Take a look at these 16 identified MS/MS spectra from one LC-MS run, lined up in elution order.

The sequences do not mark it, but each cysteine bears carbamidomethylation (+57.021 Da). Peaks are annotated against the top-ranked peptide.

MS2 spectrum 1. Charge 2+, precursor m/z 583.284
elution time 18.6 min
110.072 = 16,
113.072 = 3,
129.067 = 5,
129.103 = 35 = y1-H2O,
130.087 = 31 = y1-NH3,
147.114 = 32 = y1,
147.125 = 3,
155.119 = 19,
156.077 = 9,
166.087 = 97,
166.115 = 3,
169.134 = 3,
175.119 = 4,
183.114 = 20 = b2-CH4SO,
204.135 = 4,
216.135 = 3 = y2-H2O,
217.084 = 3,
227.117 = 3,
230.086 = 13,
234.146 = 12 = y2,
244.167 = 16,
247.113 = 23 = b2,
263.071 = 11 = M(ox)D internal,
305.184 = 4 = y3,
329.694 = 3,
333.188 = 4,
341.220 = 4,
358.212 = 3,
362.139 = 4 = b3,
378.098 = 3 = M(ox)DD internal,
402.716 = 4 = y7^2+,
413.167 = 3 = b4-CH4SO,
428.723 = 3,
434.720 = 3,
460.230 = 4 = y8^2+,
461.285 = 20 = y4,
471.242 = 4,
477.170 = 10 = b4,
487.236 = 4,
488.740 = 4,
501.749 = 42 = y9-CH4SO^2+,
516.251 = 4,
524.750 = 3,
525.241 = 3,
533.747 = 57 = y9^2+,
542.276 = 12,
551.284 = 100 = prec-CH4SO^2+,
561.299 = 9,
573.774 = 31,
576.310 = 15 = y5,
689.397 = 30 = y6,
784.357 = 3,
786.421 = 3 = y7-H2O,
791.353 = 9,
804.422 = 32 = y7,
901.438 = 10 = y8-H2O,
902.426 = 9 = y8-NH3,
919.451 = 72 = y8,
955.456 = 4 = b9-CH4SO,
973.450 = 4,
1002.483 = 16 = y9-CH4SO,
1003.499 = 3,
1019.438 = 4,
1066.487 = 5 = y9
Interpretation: VM(ox)DDLDRASK
Confidence: 99%
Chemical formula: C46H80N14O19S
Intensity explained: 66%
Measured neutral mass: 1164.553 Da

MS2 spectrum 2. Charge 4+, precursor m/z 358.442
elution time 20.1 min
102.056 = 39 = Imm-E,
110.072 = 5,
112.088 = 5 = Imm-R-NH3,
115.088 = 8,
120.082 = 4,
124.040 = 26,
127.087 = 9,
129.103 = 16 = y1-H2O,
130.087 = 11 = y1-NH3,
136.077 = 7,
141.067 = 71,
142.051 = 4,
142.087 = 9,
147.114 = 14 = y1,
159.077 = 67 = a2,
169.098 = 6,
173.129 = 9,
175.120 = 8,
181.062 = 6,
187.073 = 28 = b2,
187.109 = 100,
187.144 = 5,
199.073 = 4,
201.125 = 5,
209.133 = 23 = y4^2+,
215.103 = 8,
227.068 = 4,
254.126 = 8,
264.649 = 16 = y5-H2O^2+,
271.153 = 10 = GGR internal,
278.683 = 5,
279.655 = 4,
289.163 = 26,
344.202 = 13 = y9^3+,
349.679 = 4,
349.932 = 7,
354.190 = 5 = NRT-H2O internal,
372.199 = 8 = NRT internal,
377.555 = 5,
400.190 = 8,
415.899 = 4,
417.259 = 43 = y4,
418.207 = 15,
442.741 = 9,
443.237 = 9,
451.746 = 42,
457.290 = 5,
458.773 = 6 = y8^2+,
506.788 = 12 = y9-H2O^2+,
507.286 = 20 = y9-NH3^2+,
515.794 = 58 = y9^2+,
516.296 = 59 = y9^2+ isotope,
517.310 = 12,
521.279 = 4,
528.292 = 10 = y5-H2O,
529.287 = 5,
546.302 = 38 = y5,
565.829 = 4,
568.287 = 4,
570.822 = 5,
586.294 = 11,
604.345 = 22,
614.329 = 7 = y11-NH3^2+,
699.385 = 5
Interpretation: GEDVNRTLEGGRK
Confidence: 99%
Chemical formula: C57H99N21O22
Intensity explained: 49%
Measured neutral mass: 1429.739 Da

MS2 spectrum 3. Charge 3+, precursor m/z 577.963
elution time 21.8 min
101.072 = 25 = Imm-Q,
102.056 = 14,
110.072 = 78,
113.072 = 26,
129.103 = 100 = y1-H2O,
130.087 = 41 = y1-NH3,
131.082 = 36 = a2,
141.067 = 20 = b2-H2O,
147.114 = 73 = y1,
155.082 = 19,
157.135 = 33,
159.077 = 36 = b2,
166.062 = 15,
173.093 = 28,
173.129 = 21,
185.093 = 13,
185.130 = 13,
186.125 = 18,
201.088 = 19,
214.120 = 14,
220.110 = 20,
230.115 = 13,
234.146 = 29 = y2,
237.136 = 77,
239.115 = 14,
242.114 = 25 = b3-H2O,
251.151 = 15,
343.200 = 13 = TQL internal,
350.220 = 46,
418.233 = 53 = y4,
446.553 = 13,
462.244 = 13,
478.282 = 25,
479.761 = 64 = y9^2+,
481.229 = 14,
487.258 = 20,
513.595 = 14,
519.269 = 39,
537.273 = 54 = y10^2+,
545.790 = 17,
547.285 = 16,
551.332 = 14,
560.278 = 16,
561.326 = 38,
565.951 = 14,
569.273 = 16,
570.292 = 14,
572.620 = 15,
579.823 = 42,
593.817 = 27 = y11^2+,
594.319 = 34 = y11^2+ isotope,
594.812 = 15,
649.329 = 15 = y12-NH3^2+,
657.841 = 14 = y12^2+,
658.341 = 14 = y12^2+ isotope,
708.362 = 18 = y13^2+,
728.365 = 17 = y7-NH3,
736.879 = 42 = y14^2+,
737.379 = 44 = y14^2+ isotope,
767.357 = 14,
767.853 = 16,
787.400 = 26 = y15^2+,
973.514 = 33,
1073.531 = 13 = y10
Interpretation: GTTGTQLN(deam)GRQAQPSSK
Confidence: 95%
Chemical formula: C69H118N24O28
Intensity explained: 48%
Measured neutral mass: 1730.867 Da

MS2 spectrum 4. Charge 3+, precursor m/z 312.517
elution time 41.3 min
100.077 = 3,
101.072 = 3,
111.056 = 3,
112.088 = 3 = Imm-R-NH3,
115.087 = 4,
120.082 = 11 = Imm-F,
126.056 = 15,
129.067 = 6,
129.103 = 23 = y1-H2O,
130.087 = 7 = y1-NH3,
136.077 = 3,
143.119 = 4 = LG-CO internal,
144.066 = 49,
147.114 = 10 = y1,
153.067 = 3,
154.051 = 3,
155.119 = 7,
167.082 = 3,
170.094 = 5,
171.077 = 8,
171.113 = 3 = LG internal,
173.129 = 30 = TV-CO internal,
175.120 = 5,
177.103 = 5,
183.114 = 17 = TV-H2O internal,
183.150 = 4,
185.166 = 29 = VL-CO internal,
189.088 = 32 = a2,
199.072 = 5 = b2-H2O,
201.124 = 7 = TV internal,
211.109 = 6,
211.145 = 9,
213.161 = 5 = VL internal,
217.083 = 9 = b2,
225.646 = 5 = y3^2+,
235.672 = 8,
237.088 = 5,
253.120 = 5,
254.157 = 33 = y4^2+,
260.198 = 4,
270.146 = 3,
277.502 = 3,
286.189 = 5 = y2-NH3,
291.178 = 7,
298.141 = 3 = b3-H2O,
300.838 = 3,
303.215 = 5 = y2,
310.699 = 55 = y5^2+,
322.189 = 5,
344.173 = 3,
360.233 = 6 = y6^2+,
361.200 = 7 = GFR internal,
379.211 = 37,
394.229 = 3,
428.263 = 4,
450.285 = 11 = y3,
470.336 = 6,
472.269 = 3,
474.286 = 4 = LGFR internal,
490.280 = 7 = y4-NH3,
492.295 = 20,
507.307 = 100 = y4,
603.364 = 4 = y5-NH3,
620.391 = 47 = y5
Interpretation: DTVLGFRK
Confidence: 99%
Chemical formula: C42H70N12O12
Intensity explained: 65%
Measured neutral mass: 934.529 Da

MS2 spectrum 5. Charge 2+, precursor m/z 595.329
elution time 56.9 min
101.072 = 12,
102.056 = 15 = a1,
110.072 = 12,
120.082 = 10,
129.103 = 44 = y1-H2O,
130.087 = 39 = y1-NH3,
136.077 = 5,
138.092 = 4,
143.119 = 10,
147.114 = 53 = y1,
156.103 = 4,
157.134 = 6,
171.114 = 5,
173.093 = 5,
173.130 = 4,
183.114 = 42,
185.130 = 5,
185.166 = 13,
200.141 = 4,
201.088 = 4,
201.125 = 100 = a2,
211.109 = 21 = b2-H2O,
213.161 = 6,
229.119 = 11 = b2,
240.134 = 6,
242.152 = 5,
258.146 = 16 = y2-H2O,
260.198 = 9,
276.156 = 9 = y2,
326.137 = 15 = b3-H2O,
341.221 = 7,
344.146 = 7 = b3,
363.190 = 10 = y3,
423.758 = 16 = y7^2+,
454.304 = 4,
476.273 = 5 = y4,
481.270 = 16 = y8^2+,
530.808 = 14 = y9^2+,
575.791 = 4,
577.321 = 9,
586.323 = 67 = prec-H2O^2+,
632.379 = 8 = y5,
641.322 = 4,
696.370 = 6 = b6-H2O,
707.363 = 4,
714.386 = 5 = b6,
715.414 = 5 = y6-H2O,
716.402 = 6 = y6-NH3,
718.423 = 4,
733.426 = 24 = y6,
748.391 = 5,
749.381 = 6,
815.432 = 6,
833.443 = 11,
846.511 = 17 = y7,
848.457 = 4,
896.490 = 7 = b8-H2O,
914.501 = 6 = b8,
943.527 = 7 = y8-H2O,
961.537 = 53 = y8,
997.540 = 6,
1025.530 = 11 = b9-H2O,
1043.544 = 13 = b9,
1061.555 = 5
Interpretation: EVDLTRLSEK
Confidence: 99%
Chemical formula: C50H88N14O19
Intensity explained: 72%
Measured neutral mass: 1188.643 Da

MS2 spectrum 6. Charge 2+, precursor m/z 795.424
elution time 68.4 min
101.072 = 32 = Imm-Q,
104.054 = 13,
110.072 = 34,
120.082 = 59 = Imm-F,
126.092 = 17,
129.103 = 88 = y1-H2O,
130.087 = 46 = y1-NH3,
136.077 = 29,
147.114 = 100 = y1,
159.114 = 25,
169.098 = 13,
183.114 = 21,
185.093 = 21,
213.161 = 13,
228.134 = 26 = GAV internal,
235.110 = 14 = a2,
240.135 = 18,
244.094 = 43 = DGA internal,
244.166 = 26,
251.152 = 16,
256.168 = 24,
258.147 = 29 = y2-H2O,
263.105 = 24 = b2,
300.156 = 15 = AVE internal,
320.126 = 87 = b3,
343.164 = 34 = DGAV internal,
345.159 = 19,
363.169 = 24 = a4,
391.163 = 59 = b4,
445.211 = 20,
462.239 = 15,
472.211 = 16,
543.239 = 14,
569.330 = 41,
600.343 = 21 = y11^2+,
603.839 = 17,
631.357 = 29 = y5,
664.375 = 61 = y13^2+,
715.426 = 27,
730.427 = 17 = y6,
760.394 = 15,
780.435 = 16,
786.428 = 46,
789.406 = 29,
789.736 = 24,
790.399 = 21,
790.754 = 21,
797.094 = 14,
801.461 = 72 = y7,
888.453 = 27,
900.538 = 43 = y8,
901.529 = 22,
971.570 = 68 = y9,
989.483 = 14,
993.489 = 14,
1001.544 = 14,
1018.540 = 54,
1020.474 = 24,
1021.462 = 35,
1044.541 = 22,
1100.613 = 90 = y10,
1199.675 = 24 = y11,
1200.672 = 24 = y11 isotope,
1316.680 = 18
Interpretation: FDGAVEAVAVRQAEK
Confidence: 99%
Chemical formula: C69H112N20O23
Intensity explained: 56%
Measured neutral mass: 1588.833 Da

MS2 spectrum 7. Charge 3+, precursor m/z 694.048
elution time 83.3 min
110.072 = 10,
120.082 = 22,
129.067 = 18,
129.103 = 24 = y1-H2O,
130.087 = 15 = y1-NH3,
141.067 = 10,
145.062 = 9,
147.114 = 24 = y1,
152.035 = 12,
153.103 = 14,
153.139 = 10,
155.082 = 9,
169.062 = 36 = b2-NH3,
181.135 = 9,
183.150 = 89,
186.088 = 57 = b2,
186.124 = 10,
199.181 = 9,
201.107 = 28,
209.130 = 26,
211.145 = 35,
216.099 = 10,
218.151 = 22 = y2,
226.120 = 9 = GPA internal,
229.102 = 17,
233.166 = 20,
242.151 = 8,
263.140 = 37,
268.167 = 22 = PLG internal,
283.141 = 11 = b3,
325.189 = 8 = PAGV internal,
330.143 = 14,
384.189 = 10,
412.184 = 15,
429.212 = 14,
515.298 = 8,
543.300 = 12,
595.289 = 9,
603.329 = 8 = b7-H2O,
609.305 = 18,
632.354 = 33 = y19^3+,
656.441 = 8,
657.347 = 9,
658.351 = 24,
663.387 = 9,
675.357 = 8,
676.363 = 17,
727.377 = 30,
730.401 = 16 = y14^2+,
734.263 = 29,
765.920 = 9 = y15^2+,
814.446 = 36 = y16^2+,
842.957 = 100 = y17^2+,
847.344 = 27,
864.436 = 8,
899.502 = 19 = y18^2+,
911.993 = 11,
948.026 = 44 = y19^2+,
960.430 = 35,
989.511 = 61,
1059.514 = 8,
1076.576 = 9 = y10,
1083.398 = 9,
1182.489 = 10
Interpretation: GQPLGPAGVQVSLRNTGTEAK
Confidence: 90%
Chemical formula: C88H150N28O30
Intensity explained: 38%
Measured neutral mass: 2079.122 Da

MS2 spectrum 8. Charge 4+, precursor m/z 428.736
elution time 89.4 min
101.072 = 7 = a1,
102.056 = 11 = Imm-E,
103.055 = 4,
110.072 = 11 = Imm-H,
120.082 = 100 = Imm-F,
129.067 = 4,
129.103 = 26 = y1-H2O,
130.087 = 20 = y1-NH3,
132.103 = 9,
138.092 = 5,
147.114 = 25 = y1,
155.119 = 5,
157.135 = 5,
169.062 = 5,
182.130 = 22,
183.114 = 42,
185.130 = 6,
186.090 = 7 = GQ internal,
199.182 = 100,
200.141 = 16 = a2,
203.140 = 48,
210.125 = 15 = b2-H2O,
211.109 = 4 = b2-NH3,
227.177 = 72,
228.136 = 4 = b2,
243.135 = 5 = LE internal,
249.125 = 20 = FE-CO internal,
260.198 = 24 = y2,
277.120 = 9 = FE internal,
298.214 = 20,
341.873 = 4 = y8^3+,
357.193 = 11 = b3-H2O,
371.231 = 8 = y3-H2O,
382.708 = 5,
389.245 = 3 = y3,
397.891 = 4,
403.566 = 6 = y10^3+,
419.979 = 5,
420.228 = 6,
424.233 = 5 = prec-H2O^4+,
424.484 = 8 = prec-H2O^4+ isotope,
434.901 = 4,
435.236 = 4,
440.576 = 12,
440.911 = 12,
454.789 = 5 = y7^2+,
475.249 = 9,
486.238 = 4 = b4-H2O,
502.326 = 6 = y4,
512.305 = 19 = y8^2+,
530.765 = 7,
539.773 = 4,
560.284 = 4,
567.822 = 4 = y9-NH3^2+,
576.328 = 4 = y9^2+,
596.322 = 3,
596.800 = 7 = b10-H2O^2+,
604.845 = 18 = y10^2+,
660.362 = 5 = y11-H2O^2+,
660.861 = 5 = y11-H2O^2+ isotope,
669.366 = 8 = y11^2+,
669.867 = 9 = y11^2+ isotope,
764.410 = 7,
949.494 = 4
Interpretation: QVFEGQN(deam)RIHLEIK
Confidence: 98%
Chemical formula: C76H122N22O23
Intensity explained: 50%
Measured neutral mass: 1710.915 Da

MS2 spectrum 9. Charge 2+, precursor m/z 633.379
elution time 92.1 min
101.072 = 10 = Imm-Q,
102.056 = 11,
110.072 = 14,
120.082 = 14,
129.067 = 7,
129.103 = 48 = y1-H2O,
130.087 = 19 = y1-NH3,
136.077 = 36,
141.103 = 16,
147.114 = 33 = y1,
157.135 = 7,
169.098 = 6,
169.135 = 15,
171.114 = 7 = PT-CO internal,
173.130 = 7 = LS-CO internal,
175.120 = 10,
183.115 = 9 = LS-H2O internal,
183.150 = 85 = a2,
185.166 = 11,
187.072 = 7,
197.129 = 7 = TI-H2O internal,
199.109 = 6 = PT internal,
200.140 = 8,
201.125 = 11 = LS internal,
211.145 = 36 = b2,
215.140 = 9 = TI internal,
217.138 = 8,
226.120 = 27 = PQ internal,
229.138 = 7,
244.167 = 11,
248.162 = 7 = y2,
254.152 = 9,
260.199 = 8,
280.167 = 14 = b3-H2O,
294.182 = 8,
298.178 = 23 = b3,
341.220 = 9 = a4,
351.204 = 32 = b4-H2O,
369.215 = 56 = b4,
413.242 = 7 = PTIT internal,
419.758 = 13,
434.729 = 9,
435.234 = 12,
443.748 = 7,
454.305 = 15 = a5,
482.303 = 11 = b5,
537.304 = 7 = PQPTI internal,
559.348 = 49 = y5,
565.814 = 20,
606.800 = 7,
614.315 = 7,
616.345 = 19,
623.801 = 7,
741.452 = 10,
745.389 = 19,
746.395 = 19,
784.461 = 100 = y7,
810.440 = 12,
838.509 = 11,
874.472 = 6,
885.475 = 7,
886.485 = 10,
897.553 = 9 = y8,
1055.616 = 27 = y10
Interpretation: PLSAIPQPTITK
Confidence: 99%
Chemical formula: C58H100N14O17
Intensity explained: 63%
Measured neutral mass: 1264.743 Da

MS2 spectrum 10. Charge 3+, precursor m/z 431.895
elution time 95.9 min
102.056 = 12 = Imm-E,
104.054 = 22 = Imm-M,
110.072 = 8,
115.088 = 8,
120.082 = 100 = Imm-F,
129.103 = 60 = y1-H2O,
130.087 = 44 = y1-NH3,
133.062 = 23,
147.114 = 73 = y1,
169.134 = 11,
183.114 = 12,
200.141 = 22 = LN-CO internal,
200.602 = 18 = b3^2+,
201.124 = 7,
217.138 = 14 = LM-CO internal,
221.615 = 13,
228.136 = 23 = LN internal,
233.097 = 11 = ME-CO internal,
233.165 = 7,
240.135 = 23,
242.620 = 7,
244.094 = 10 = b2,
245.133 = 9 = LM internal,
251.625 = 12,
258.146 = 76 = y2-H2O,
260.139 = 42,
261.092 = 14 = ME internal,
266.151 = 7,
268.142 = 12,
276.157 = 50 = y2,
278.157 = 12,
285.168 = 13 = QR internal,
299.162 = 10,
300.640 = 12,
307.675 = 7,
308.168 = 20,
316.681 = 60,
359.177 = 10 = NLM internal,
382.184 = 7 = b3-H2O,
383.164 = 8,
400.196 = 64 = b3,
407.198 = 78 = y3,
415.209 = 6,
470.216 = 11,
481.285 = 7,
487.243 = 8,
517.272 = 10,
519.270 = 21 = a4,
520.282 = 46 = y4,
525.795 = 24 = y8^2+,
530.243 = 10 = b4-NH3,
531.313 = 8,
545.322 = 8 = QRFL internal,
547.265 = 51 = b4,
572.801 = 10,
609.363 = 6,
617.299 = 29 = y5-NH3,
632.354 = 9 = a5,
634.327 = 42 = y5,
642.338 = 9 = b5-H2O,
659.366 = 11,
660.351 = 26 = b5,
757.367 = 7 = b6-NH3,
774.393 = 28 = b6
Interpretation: DQRFLNLMEK
Confidence: 99%
Chemical formula: C56H92N16O17S
Intensity explained: 72%
Measured neutral mass: 1292.663 Da

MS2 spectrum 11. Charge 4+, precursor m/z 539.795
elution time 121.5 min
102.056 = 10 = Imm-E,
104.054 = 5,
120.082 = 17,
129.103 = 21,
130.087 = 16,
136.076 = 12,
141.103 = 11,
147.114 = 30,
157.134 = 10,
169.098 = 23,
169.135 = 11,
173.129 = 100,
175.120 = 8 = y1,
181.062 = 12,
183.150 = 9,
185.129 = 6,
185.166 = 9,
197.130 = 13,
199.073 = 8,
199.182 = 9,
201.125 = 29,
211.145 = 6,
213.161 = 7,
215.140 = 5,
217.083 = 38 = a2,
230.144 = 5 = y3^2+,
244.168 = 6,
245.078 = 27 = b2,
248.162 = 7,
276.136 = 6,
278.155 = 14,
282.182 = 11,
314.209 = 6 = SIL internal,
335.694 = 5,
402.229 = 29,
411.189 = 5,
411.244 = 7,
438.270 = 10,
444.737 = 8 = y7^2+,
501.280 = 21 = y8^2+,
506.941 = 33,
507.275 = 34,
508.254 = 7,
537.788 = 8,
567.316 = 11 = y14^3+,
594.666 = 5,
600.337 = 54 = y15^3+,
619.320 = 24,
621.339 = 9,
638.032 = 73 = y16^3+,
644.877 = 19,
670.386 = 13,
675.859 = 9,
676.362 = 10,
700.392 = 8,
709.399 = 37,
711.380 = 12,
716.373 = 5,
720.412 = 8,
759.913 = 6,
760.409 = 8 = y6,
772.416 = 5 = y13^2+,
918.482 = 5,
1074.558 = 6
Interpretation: DEIVRLNDSILQATEQRR
Confidence: 99%
Chemical formula: C89H154N30O32
Intensity explained: 27%
Measured neutral mass: 2155.151 Da

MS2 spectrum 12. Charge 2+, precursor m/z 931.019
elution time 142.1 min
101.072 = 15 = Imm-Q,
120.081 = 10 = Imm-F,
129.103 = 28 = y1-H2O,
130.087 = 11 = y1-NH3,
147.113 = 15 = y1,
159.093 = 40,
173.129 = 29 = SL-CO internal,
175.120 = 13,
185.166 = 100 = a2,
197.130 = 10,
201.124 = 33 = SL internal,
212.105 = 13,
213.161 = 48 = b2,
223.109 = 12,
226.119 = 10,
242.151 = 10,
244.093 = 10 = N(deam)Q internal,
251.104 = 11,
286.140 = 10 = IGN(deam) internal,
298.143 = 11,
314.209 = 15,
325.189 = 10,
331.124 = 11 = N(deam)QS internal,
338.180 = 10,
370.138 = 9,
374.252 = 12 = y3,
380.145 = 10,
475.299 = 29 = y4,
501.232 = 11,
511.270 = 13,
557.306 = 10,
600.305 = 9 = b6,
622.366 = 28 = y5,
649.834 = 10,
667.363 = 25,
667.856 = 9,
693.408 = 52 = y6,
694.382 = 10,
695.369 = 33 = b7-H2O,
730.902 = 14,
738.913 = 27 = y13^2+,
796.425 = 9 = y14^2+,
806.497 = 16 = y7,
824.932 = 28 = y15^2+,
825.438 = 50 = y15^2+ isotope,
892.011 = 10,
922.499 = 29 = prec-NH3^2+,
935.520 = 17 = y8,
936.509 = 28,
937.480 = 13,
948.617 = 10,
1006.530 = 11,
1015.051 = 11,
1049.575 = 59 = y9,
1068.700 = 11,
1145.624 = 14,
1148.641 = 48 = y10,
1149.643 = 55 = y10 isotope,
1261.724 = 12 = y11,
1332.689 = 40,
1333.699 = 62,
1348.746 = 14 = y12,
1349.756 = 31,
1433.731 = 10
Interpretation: VIGN(deam)QSLVNELAFTARK
Confidence: 95%
Chemical formula: C82H137N23O26
Intensity explained: 61%
Measured neutral mass: 1860.023 Da

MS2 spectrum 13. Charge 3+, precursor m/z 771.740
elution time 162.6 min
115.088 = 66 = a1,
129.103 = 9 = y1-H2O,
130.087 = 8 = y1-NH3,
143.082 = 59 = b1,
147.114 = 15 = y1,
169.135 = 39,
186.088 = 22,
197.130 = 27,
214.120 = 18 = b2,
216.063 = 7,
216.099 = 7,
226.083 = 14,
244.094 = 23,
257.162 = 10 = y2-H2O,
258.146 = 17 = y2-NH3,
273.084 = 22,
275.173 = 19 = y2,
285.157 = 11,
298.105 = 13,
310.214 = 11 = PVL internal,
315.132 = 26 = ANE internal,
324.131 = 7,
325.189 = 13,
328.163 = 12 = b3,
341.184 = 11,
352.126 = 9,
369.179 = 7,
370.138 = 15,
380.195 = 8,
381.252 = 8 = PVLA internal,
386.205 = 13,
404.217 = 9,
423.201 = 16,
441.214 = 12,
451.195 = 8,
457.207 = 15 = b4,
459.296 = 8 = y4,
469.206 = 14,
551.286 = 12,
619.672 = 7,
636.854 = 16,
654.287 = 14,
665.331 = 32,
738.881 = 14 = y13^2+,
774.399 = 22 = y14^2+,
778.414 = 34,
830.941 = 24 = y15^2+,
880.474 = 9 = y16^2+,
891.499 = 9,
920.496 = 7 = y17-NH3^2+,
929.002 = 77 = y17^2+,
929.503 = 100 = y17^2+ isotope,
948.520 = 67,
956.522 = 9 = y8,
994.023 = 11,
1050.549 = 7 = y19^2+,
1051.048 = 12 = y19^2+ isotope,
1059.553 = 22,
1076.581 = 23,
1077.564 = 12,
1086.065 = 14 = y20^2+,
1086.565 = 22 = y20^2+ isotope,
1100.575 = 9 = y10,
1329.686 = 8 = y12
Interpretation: (carb)-VANEPVLAFTQGSPERDALQK
Confidence: 99%
Chemical formula: C100H161N29O34
Intensity explained: 52%
Measured neutral mass: 2312.198 Da

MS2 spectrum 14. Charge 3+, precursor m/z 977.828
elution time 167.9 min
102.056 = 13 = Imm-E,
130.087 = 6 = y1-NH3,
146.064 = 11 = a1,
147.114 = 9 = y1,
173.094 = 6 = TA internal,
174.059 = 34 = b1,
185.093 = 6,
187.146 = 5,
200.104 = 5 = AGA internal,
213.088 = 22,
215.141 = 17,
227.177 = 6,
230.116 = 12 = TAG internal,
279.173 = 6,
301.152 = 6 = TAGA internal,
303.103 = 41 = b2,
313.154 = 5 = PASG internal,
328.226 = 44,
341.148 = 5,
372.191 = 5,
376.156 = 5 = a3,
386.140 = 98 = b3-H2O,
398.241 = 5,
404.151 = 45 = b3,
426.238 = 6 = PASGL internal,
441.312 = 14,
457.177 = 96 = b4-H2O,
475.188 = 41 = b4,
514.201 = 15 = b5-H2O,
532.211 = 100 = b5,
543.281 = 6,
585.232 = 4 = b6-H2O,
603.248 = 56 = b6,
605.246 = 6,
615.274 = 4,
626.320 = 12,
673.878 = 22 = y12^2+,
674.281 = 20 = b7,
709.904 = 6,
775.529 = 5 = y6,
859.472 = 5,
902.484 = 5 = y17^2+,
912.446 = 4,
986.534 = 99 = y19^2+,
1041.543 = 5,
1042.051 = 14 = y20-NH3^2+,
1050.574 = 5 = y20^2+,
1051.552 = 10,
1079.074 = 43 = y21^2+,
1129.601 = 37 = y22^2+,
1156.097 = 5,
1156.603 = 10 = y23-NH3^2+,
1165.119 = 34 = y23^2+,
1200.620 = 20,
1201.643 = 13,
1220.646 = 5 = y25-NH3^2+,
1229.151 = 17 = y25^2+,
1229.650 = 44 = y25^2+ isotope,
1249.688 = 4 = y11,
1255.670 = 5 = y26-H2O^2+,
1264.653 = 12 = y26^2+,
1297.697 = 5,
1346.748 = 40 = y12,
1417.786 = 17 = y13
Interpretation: (ac)-METAGAATGQPASGLEAPGSTNDRLFLVK
Confidence: 99%
Chemical formula: C125H203N35O44S
Intensity explained: 82%
Measured neutral mass: 2930.462 Da

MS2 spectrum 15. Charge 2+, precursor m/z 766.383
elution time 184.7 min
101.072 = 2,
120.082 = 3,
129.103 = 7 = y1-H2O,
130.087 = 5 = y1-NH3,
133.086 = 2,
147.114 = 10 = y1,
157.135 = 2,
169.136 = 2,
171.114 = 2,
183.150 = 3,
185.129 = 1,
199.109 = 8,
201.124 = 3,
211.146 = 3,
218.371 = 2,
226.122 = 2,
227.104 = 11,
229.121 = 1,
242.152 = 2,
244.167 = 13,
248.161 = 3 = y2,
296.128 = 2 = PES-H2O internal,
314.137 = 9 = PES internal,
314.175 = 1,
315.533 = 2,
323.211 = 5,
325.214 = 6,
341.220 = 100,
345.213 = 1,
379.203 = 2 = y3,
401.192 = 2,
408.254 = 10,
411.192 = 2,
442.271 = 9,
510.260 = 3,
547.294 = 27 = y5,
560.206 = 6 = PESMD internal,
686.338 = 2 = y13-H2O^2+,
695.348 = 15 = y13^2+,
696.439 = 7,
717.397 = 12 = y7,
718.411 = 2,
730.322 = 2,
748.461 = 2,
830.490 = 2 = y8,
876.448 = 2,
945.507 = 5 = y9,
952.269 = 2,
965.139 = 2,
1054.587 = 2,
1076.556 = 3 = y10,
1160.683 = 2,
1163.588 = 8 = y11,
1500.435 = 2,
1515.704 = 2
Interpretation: (carb)-VPESMDLGIPAMTK
Confidence: 99%
Chemical formula: C65H110N16O22S2
Intensity explained: 34%
Measured neutral mass: 1530.751 Da

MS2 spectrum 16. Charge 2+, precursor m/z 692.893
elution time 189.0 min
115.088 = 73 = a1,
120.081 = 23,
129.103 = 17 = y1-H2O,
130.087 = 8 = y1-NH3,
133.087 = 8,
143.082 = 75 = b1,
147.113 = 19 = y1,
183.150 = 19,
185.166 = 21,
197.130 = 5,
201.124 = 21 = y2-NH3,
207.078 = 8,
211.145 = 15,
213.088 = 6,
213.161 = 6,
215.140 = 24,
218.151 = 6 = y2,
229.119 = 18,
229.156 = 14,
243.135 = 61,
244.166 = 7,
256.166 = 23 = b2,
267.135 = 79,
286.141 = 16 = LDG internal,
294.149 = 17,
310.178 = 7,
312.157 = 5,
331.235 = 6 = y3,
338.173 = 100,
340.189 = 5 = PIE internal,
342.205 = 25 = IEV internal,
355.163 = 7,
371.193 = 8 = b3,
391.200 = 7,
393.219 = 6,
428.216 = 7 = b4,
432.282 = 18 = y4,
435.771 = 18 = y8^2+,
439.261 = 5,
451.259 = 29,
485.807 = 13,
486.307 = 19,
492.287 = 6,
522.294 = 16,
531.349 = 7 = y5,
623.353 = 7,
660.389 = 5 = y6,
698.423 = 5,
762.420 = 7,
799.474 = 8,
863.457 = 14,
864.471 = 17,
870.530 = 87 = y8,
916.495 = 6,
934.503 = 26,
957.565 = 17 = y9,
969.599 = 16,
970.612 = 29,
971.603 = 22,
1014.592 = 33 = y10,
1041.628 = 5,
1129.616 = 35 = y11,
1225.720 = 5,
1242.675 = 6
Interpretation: (carb)-VLDGSPIEVTLAK
Confidence: 99%
Chemical formula: C61H105N15O21
Intensity explained: 42%
Measured neutral mass: 1383.771 Da

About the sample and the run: Derived from Homo sapiens. The sample: method: Q Exactive, LC-MS/MS. Proteolysis: trypsin. Fragmentation | HCD.